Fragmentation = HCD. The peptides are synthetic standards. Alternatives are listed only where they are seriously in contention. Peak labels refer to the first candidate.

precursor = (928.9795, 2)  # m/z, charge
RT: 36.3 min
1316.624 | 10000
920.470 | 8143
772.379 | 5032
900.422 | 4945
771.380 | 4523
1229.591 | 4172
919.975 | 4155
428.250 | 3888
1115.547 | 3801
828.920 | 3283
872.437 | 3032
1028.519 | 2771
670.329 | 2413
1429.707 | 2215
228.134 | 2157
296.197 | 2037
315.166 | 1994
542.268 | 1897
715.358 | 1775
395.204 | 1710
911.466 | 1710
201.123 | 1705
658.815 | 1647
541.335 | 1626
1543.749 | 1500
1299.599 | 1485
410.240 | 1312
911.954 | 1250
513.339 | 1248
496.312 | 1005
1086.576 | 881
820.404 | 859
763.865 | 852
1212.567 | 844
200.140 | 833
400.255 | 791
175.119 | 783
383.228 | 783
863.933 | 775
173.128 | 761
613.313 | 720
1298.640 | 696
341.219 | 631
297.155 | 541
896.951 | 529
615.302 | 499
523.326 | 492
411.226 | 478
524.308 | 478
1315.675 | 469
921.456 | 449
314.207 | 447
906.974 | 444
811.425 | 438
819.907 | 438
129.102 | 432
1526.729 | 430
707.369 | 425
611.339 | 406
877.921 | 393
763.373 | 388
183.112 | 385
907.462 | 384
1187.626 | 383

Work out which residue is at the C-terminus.
Arginine, R.

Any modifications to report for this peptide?
Nope.

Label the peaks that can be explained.
y1 (175.12); y3 (395.20); y4 (542.27); y5 (613.31); y6 (670.33); y7 (771.38); y8 (900.42); y9 (1028.52); y10 (1115.55); y11 (1229.59); y11++ (615.30); y12 (1316.62); y12++ (658.82); y13 (1429.71); y13++ (715.36); y14 (1543.75); y14++ (772.38); y15++ (828.92); y16++ (872.44); b2 (201.12); b3 (314.21); b4 (428.25); b5 (541.34); b10 (1086.58); b11 (1187.63); b13 (1315.68); y11-NH3 (1212.57); y12-NH3 (1299.60); y14-NH3 (1526.73); y14-H2O++ (763.37); y14-NH3++ (763.87); y15-H2O++ (819.91); y15-NH3++ (820.40); b2-H2O (183.11); b3-H2O (296.20); b4-H2O (410.24); b4-NH3 (411.23); b5-H2O (523.33); b5-NH3 (524.31); b6-NH3 (611.34); b8-H2O (811.43); a2 (173.13); a4 (400.26); a5 (513.34); p-H2O++ (919.98); p-NH3++ (920.47); int(LN-CO) (200.14); int(LN) (228.13); int(SLN-H2O) (297.16); int(SLN) (315.17); int(LNL) (341.22)

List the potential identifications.
LSLNLSNSKETGAFYGR
Reliability: 99%

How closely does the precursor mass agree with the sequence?
Against the calculated m/z of 928.9787, the error is +0.9 ppm.